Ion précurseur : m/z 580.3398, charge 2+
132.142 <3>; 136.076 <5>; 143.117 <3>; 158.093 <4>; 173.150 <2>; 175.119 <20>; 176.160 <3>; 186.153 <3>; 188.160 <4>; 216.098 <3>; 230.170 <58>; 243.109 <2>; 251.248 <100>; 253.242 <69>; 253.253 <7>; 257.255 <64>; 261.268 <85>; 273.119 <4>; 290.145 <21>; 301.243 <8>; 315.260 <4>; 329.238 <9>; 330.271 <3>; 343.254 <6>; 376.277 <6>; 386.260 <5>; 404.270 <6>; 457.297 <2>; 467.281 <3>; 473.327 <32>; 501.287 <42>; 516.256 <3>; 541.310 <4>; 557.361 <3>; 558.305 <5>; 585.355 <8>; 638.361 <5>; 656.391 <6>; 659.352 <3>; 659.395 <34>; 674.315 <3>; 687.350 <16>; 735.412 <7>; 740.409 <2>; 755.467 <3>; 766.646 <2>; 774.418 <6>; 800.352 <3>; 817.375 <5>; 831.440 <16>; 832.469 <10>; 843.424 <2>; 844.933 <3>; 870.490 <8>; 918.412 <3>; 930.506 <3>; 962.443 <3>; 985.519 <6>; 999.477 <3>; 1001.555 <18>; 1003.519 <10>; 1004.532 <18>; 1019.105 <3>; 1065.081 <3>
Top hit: (+229.16)-VGN(+0.98)GEPK(+229.16) (prob. 0.99)
Matched intensity: 30%
Taxon: Mytilus galloprovincialis
Stretches of unproven order: none
Peak labels: 230.170: whole tag | 501.287: b3 | 659.395: y4 | 473.327: y2 | 831.440: y6 | 687.350: b5 | 329.238: b1 | 301.243: a1 | 774.418: y5 | 376.277: y1 | 386.260: b2 | 558.305: b4 | 659.352: a5

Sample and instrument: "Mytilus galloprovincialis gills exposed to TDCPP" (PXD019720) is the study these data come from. The sample was taken from Mytilus galloprovincialis. Sample details: run type: fraction series; material: gills; mixed conditions: control, solvent control (acetone) and TDCPP 10 µg/L at 7 and 28 days; extract: high pH reversed-phase peptide fraction; fraction: fraction 2. Protease used: trypsin. Measurements were performed with LTQ Orbitrap Elite as the instrument.